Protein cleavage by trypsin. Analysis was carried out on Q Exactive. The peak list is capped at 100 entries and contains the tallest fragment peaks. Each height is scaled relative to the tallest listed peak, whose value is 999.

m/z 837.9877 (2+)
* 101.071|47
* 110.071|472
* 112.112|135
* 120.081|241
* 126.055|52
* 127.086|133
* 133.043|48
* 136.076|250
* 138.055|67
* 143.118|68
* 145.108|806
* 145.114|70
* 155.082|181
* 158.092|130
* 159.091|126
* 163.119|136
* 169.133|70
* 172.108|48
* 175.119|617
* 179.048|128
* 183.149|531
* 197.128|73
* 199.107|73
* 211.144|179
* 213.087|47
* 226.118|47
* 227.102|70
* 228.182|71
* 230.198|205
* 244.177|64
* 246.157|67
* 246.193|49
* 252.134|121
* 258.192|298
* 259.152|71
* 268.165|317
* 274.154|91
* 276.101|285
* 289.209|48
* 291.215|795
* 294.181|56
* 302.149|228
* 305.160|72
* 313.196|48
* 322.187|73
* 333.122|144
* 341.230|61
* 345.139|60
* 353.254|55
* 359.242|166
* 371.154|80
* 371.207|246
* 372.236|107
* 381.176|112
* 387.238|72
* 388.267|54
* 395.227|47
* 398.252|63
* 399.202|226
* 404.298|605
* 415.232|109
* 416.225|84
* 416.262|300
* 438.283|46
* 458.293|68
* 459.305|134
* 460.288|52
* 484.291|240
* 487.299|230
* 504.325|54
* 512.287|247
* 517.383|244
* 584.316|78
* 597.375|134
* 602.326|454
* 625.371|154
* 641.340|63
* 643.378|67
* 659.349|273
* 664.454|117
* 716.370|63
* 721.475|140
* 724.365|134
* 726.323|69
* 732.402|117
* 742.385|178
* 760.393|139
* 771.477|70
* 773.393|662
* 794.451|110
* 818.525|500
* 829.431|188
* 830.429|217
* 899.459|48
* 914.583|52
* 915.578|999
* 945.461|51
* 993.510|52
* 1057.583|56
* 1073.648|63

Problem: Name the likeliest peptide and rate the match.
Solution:
* [iTRAQ4plex]-LTGADGTPPGFLLK[iTRAQ4plex] (0.99)

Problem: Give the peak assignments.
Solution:
120.081 → imm(F)
145.108 → intact tag
230.198 → a1
252.134 → int PPG
258.192 → b1
291.215 → y1
302.149 → int PGF
341.230 → b2-H2O
345.139 → int TGAD
359.242 → b2
371.154 → int DGTP
388.267 → a3
398.252 → b3-H2O
399.202 → int PPGF
404.298 → y2
415.232 → int PGFL
416.262 → b3
458.293 → y7 2+
459.305 → a4
487.299 → b4
512.287 → int PPGFL
517.383 → y3
584.316 → b5-H2O
602.326 → b5
625.371 → int PPGFLL
641.340 → b6-H2O
659.349 → b6
664.454 → y4
721.475 → y5
732.402 → a7
742.385 → b7-H2O
760.393 → b7
818.525 → y6
915.578 → y7
993.510 → b10-H2O
1073.648 → y9

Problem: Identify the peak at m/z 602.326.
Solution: Peak m/z 602.326 -> b5: the first 5 residues (LTGAD), charge 1+.

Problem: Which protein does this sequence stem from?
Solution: Mitochondrial 2-oxoglutarate/malate carrier protein (Slc25a11, Q9CR62), residues 109 to 122.

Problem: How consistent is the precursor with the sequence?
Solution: The m/z calculates to 837.9871, so the error is +0.7 ppm.

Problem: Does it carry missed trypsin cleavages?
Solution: Count: 0.